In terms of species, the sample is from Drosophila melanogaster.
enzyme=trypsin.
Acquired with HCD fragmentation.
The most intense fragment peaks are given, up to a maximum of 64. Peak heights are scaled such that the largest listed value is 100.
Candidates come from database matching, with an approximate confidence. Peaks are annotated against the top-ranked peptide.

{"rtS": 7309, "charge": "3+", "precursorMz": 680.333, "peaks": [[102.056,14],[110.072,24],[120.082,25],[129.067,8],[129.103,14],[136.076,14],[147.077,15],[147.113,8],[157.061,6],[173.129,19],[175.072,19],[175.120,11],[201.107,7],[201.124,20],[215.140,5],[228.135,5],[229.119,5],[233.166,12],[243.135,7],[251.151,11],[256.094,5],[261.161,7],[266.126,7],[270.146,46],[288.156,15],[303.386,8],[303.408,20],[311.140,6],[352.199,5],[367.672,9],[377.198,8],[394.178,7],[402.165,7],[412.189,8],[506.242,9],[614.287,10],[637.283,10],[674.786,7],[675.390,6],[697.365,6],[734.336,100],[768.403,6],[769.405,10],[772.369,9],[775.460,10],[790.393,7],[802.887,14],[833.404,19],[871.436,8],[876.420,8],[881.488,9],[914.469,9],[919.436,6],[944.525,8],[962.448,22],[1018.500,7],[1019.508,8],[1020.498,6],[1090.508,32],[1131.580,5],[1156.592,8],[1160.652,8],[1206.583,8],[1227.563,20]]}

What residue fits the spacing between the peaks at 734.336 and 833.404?
Measured gap 99.068 versus residue mass 99.068: a match to valine (V).

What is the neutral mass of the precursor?
Neutral mass = 3 × (m/z − 1.00728) = 2037.977 Da.

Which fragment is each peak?
175.12,y1
377.20,y3
506.24,y4
637.28,y5
734.34,y6
367.67,y6^2
833.40,y7
962.45,y8
1090.51,y9
1227.56,y10
614.29,y10^2
802.89,y13^2
876.42,y14^2
175.07,b2
288.16,b3
1206.58,b10
157.06,b2-H2O
270.15,b3-H2O
147.08,a2
173.13,int. SL-CO
201.12,int. SL
215.14,int. TL
229.12,int. EV
233.17,int. LF-CO
251.15,int. LH
261.16,int. LF
266.13,int. HQ
311.14,int. FY
352.20,int. TLH
394.18,int. FYT-H2O
412.19,int. FYT
102.06,imm E
110.07,imm H
120.08,imm F
136.08,imm Y

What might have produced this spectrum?
SSLFYTLHQEVPMEMAR
Confidence in the match: confident

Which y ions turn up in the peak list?
y1, y3, y4, y5, y6, y7, y8, y9, y10, y13 and y14.